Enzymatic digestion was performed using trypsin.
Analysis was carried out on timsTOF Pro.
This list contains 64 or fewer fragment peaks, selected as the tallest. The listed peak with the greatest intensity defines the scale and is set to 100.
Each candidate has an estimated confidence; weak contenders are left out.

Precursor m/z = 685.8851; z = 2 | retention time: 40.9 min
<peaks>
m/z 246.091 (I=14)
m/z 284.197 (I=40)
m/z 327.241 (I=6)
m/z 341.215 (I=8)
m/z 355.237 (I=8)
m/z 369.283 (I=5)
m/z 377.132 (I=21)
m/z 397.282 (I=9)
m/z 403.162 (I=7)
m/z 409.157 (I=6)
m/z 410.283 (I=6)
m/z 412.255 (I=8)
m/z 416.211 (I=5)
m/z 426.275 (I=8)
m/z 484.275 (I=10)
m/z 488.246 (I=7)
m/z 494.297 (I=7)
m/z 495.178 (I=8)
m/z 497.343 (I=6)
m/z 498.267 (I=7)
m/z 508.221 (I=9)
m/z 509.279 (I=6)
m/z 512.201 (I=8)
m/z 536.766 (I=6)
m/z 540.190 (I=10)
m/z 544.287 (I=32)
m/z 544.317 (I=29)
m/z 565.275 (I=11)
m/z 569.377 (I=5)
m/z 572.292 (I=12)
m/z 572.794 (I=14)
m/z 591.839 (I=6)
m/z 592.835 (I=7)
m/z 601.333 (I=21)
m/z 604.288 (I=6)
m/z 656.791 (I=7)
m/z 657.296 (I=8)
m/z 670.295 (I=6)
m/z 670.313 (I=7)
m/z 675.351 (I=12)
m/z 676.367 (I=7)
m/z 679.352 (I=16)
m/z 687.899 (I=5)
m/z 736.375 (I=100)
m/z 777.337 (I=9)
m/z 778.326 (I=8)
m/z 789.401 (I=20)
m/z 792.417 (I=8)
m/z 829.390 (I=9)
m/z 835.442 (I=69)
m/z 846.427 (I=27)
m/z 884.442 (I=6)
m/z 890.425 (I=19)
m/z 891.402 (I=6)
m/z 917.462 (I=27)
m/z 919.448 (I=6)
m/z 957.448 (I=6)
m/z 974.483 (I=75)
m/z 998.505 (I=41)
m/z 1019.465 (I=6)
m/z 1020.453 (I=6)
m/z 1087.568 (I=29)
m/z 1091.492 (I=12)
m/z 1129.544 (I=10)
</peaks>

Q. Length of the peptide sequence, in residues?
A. Residue count: 15.

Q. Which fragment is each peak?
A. {"int. MGG": 246.091, "b3": 284.197, "a4": 369.283, "b4": 397.282, "y12++": 544.287, "y6": 544.317, "y8": 789.401, "y9-NH3": 829.390, "y9": 846.427, "y10": 917.462, "y11-NH3": 957.448, "y11": 974.483, "y12": 1087.568}

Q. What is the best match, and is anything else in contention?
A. VAIIGAGNMGGAIAR
Estimated probability: 99%
Alternative assignments: none found